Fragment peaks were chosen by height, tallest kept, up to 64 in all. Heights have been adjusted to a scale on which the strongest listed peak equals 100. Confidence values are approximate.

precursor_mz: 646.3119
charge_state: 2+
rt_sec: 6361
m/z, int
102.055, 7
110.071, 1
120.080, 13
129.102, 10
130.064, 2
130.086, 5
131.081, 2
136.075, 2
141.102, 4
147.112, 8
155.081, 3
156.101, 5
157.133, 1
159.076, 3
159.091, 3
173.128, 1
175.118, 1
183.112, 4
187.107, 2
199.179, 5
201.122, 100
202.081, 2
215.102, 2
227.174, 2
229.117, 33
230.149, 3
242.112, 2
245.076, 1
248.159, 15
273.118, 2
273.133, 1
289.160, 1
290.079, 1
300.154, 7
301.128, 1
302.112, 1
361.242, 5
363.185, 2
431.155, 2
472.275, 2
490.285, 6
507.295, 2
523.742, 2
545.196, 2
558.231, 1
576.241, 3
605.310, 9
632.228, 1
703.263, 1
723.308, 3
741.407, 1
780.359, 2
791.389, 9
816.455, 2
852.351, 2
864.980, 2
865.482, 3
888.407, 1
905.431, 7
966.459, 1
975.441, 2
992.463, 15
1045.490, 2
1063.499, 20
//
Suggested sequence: DIASNWDELTK (confidence 99%)
Modified residues: none
Elemental formula: C56H86N14O21
Theoretical neutral mass: 1290.6092 Da
Precursor mass error: +0.0 ppm
Matched intensity: 78%
From protein: Envoplakin-like (LOC115575925, A0A671TZM8)
Position in protein: 355-365
Protein's organism: Sparus aurata
Stretches of unproven order: D1-I2
Labelled peaks: 201.122 is a2, 229.117 is b2, 1063.499 is y9, 992.463 is y8, 248.159 is y2, 129.102 is y1-H2O, 791.389 is y6, 605.310 is y5, 147.112 is y1, 905.431 is y7, 300.154 is b3, 102.055 is imm(E), 490.285 is y4, 361.242 is y3, 130.086 is y1-NH3, 159.076 is int AS, 159.091 is imm(W), 230.149 is y2-H2O, 431.155 is int WDE, 1045.490 is y9-H2O, 131.081 is int AS-CO, 273.118 is int ASN, 202.081 is int SN, 472.275 is y4-H2O, 545.196 is int NWDE, 975.441 is y8-NH3, 523.742 is y9-NH3(2+), 301.128 is int NW, 273.133 is int NW-CO, 245.076 is int DE, 888.407 is y7-NH3, 302.112 is int WD
Looks chimeric with: KAC[+57.0215]ESFEPGSIQYRPIGIALDTK (4+), giving 363.185 is y3, 576.241 is b5, 723.308 is b6, 852.351 is b7

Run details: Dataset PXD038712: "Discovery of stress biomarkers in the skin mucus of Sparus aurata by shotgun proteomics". The material is from Sparus aurata. Sample details: material: skin mucus; treatment: hypoxia. Protein cleavage by trypsin. Spectrometer: Q Exactive.